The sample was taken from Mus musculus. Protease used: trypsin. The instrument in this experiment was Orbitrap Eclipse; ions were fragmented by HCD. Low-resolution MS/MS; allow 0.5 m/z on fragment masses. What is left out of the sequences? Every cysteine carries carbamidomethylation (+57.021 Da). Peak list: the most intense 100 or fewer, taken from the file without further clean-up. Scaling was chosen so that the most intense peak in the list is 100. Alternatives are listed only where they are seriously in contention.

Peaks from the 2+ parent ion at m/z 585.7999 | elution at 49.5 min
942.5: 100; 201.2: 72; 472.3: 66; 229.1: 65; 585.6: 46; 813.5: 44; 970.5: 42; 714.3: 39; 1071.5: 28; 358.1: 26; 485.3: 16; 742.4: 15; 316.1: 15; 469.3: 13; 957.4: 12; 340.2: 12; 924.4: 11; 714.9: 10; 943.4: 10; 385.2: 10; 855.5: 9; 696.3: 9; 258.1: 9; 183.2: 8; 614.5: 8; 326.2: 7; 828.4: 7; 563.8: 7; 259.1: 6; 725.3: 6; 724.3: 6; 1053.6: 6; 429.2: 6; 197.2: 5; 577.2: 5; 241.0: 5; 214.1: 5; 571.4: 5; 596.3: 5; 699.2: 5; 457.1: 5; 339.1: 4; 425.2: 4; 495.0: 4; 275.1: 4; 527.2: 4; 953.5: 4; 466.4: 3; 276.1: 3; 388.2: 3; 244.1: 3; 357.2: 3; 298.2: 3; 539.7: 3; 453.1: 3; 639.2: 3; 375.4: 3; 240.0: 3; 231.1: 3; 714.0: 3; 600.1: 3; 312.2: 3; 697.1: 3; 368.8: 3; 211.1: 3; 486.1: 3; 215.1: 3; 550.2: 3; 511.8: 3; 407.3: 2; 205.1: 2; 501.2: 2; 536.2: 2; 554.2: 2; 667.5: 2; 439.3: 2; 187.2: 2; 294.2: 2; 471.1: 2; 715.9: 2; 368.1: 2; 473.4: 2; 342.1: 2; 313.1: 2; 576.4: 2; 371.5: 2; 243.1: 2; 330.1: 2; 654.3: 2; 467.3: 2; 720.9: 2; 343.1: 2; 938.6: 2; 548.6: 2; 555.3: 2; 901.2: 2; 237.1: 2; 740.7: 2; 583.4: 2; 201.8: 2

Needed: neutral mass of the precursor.
It comes to 1169.585 Da, via (m/z − 1.00728) × 2.

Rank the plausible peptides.
1. VNEEQWPLR [strong, 95%]

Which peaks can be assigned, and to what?
ion	m/z
y3+	385.2
y4+	571.4
y6+	828.4
y7+	957.4
y8+	1071.5
b2+	214.1
b4+	472.3
b5+	600.1
y8-H2O+	1053.6
b2-NH3+	197.2
b3-NH3+	326.2
a7+	855.5
b4+ isotope	473.4

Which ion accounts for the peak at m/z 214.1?
Peak m/z 214.1 -> b2+: the first 2 residues (VN), charge 1+.

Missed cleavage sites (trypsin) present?
There are none.

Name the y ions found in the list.
y3, y4, y6, y7 and y8.